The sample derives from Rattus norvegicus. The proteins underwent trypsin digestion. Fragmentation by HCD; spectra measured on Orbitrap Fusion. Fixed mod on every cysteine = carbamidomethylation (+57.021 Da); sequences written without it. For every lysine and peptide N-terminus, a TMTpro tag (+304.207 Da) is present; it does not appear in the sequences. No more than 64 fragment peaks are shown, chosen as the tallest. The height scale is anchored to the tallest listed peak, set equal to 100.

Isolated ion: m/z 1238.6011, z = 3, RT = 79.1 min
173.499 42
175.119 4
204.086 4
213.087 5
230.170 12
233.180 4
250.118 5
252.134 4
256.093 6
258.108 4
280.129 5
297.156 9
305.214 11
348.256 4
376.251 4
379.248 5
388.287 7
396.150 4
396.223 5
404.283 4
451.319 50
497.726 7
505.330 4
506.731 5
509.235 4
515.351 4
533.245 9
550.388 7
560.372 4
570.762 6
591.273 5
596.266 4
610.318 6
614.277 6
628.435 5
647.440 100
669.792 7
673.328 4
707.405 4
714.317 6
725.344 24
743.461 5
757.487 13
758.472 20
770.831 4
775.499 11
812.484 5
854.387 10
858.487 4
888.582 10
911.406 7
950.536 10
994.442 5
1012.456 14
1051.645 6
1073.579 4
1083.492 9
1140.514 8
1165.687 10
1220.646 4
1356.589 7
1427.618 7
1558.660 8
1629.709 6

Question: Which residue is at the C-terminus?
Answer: K = lysine.

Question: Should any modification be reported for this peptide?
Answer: Reportable modification: yes; oxidation on M18.

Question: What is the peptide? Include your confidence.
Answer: SSMDEGTAGSEAMATEEM(ox)SNLVNYIQPVK (prob. 98%)

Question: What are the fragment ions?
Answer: 451.319 y1, 550.388 y2, 647.440 y3, 775.499 y4, 888.582 y5, 1051.645 y6, 1165.687 y7, 610.318 b3, 725.344 b4, 854.387 b5, 911.406 b6, 1012.456 b7, 1083.492 b8, 1140.514 b9, 1356.589 b11, 1427.618 b12, 1558.660 b13, 1629.709 b14, 757.487 y4-H2O, 758.472 y4-NH3, 994.442 b7-H2O, 305.214 tag ion

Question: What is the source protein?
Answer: 1-phosphatidylinositol 4,5-bisphosphate phosphodiesterase beta-1 (Plcb1, P10687), residues 523 to 551.